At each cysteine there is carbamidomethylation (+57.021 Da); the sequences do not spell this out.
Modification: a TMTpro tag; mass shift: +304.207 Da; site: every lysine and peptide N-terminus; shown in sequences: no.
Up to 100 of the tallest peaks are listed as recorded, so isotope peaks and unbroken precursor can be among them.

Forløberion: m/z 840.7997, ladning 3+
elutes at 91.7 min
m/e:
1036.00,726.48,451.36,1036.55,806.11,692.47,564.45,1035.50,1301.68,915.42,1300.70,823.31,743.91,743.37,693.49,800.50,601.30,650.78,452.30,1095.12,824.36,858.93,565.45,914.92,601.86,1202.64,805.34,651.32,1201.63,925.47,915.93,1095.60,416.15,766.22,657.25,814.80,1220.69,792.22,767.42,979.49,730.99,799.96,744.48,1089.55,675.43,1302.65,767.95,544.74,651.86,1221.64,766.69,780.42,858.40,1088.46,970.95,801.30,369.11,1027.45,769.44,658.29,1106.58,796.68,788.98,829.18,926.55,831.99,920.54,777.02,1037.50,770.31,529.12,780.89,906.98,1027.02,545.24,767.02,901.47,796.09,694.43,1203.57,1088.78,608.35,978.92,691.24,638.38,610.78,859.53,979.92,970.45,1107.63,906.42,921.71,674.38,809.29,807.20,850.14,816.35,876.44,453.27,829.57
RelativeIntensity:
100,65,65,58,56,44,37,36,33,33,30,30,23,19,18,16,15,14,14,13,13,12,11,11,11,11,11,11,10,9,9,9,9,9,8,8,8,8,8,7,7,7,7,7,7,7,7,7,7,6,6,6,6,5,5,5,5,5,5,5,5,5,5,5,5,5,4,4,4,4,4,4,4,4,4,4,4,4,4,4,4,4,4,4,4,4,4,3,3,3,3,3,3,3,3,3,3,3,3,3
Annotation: y1 = 451.36 | y2 = 564.45 | y3 = 692.47 | y5 = 920.54 | y7 = 1106.58 | y8 = 1220.69 | b3 = 608.35 | b6 = 925.47 | b8 = 1201.63 | b8++ = 601.30 | b9 = 1300.70 | b9++ = 650.78 | b11++ = 743.37 | b13++ = 858.40 | b14++ = 915.42 | b16++ = 1036.00 | y3-NH3 = 675.43 | y8-H2O = 1202.64 | y2 M+1 = 565.45 | y3 M+1 = 693.49 | y5 M+1 = 921.71 | b6 M+1 = 926.55 | y7 M+1 = 1107.63 | y8-H2O M+1 = 1203.57 | y8 M+1 = 1221.64
Hits:
1) FGVTSEYLVNADDIQIK (confident, 99%)
PTMs: only the fixed ones | Elemental formula: C102[13C]14H184N22[15N]4O35 | Monoisotopic mass: 2519.3769 Da | Mass error: +0.2 ppm | Share of listed intensity explained: 40% | Bond coverage: 11 of 16 | Residues whose order the peaks leave open: F1-V3, T4-E6, Y7-L8

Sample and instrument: Material from Streptomyces formicae was analysed. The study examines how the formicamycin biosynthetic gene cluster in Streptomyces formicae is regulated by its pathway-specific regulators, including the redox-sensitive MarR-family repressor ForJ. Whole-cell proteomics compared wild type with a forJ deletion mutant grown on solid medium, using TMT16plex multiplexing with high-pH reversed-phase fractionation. The sample: material: whole-cell biomass; medium: SFM agar; time: 5 days growth. The sample was digested using trypsin. The peptide ions were fragmented by CID; the mass spectrometer was Orbitrap Eclipse. The fragment scans are low resolution (about ±0.5 m/z).